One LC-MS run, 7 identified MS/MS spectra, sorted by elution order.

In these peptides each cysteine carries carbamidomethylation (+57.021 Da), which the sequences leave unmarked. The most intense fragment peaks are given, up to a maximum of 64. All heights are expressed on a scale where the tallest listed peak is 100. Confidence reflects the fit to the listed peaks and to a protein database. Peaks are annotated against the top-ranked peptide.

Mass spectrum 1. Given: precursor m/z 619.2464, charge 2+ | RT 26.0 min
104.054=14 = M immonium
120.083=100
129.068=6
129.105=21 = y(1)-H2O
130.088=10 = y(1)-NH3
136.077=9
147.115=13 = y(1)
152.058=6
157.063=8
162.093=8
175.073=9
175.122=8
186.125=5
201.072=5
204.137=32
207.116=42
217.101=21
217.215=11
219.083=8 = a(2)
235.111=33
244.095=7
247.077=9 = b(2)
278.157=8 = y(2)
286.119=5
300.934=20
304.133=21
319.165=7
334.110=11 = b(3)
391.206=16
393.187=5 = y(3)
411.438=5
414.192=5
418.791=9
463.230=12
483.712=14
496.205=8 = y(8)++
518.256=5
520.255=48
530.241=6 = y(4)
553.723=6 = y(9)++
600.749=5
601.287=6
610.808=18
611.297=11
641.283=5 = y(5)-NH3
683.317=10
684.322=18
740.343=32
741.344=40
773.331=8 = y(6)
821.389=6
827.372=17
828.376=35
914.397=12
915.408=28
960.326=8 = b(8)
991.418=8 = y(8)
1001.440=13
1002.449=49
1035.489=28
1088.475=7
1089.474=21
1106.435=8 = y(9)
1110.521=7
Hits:
#1 MDSMDQHDMK (0.90)
Mods: none | Monoisotopic mass: 1236.4573 Da | Protein match: P-type Cu(+) transporter (CKN69_10975, A0A7Z8CYA0) | Organism: Carnobacterium divergens
Probable second peptide in the scan: FSSSSGYGGGSSR, 2+, precursor 618.28. Ions: 175.122: y(1); 235.111: b(2); 463.230: y(5); 520.255: y(6); 683.317: y(7); 740.343: y(8); 827.372: y(9); 1001.440: y(11); 1088.475: y(12)

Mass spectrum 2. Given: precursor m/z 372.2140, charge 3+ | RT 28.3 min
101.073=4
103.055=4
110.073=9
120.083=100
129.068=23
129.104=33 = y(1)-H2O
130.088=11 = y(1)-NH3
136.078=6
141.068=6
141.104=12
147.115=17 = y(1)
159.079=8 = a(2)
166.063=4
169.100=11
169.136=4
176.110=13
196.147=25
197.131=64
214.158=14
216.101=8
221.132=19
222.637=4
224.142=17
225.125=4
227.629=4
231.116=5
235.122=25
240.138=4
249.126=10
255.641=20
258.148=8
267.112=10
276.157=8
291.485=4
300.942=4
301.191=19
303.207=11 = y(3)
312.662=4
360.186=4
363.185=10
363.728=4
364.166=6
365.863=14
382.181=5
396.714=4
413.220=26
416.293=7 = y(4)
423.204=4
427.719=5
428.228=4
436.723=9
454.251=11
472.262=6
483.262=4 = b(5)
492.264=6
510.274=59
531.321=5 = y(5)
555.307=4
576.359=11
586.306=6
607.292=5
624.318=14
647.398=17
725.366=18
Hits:
#1 GEKPATDLGVK (0.90)
Mods: none | Monoisotopic mass: 1113.6030 Da
Probable second peptide in the scan: QIFTNPHEK, 3+, precursor 371.87. Ions: 276.157: y(2); 413.220: y(3); 510.274: y(4); 624.318: y(5); 725.366: y(6)

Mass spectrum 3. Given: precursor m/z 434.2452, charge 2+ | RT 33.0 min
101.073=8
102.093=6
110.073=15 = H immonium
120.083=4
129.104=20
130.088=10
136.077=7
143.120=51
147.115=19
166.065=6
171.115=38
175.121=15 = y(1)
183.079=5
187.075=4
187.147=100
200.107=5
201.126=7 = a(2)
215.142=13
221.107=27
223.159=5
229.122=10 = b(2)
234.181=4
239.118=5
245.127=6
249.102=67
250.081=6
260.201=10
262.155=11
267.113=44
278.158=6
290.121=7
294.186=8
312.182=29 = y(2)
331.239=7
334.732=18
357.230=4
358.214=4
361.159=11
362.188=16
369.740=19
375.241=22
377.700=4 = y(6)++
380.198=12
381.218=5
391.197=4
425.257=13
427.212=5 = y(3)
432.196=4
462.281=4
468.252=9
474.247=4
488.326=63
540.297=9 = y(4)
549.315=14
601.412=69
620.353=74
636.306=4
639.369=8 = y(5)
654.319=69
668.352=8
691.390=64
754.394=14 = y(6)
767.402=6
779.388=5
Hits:
#1 IDVLDHR (0.90)
Mods: none | Monoisotopic mass: 866.4610 Da | Protein match: Exodeoxyribonuclease 7 large subunit (xseA, A0A2R8A1P5) | Organism: Carnobacterium divergens
Probable second peptide in the scan: TLGESSFK, 2+, precursor 434.73. Ions: 147.115: y(1); 215.142: b(2); 294.186: y(2); 381.218: y(3); 468.252: y(4); 654.319: y(6); 767.402: y(7)

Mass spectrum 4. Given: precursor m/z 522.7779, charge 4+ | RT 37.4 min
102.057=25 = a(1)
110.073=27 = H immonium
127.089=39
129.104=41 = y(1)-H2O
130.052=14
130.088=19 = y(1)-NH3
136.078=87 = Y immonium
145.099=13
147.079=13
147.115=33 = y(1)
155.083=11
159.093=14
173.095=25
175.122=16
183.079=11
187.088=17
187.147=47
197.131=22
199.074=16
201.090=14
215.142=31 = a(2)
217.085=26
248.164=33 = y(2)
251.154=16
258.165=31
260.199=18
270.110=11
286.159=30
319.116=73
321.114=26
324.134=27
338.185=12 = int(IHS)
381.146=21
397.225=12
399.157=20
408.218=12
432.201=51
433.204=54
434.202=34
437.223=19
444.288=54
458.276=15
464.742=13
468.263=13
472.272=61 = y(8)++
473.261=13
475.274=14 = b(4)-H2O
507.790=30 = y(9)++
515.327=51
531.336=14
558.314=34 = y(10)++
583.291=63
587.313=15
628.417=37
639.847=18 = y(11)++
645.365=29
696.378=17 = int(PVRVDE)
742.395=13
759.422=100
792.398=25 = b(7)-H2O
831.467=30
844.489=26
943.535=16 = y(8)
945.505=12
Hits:
#1 EIIHSTEYTAPVRVDETK (0.90)
Mods: none | Monoisotopic mass: 2087.0535 Da

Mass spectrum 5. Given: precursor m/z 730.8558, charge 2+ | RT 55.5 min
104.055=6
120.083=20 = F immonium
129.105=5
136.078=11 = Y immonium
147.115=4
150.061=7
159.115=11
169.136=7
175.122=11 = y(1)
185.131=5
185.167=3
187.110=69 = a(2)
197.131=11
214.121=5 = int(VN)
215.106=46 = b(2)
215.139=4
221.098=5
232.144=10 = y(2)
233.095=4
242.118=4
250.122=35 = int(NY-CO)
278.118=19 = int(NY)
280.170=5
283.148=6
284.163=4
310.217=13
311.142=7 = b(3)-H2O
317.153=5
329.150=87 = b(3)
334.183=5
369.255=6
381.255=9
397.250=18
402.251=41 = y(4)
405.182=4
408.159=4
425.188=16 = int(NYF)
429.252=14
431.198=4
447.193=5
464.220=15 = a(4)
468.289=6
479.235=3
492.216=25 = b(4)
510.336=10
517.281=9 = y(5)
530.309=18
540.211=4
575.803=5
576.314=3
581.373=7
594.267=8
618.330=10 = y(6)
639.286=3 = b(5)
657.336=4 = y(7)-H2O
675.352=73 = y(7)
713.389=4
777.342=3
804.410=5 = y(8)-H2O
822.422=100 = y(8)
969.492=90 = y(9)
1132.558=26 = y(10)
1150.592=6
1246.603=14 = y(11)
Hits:
#1 DVNYFFGTDGLGR (0.99)
Mods: none | Monoisotopic mass: 1459.6732 Da

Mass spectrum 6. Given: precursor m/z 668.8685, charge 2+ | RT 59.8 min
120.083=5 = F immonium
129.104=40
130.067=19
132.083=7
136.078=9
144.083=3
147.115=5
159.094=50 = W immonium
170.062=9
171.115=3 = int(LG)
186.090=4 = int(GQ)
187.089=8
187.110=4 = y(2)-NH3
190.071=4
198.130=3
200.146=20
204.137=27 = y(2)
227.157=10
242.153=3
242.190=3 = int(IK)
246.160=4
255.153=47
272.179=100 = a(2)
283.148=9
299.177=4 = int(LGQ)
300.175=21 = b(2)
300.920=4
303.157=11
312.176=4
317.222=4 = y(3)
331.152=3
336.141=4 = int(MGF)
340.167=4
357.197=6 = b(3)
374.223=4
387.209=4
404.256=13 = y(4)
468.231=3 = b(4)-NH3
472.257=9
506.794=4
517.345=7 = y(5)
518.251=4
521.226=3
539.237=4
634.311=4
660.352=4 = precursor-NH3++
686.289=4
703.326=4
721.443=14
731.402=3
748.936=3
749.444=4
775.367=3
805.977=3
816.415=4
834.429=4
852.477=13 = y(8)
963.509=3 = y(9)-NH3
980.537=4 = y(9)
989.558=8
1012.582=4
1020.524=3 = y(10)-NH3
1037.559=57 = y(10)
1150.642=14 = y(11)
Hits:
#1 WLGQMGFLSIKG (0.99)
Mods: none | Monoisotopic mass: 1335.7009 Da | Protein match: Dephospho-CoA kinase (coaE, A0AAW8R8W3) | Organism: Carnobacterium divergens

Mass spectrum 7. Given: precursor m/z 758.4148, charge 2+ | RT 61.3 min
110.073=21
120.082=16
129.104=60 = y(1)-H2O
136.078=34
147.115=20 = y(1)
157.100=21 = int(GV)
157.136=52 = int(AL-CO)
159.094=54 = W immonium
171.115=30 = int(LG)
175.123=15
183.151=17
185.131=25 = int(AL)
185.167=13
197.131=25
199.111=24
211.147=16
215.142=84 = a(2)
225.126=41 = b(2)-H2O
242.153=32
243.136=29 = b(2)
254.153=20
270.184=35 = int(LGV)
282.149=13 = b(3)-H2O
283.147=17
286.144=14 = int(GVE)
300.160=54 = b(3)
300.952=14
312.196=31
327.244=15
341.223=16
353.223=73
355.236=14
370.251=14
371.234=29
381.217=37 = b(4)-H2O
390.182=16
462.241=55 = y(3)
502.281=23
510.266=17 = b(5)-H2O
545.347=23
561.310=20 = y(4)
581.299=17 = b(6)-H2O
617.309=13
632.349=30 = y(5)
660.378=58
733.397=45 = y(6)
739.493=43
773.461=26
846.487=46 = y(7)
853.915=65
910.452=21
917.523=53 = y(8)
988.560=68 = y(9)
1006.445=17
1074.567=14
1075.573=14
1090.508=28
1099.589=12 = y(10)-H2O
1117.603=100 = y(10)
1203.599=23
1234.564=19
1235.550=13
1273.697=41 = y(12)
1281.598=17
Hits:
#1 ELGVEAALTAVWEK (0.99)
Mods: none | Monoisotopic mass: 1514.7981 Da | Protein match: Formate--tetrahydrofolate ligase (fhs, A0A7Z8CX79) | Organism: Carnobacterium divergens

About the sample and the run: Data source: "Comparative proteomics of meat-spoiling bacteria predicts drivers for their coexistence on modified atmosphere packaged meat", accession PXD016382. Sample conditions: material: bacterial cells; medium: meat simulation medium; time: exponential growth phase. Digestion was done with trypsin. MS instrument: Q Exactive HF-X | fragmentation: HCD.